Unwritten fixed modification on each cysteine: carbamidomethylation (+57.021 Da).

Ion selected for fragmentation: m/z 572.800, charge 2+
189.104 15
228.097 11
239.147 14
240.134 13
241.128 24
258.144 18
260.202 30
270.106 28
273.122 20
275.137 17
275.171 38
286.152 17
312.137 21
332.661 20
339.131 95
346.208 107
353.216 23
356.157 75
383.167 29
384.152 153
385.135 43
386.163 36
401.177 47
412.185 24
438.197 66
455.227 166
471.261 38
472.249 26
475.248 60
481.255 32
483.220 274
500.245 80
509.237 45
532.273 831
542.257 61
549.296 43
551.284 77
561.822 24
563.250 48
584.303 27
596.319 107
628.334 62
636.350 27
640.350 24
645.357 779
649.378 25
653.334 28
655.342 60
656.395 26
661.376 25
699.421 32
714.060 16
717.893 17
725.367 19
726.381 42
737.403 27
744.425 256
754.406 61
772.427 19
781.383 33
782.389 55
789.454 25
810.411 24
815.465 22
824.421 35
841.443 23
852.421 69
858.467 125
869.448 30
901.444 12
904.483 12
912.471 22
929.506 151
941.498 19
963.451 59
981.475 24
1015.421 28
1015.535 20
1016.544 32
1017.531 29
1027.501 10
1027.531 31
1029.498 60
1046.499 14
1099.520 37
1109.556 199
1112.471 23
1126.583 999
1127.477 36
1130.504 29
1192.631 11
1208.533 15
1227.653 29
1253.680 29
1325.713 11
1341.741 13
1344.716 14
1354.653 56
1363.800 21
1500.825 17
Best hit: QSANVLGEAQK, probability 0.99
PTMs: none | Formula: C47H81N15O18 | Monoisotopic mass: 1143.5884 Da | Backbone bonds with an ion: 9 of 10 | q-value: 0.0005 | Neutral mass: 1143.585 Da
What each peak is:
ion	m/z
y2	275.17
y3	346.21
y4	475.25
y5	532.27
y6	645.36
y7	744.43
y8	858.47
y9	929.51
y10	1016.54
b4	401.18
b5	500.25
y2-NH3	258.14
y6-NH3	628.33
y8-NH3	841.44
y9-NH3	912.47
b3-NH3	270.11
b4-H2O	383.17
b4-NH3	384.15
b5-NH3	483.22
b8-H2O	781.38
b9-H2O	852.42
a5	472.25
internal SAN	273.12

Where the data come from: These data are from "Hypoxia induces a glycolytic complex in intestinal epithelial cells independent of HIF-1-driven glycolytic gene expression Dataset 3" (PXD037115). Organism: Homo sapiens. Conditions of this sample: strain: Caco-2; material: cells. Protein cleavage by trypsin. Spectra from Q Exactive. Fragments with a clear isotope pattern were recalculated as singly charged ions.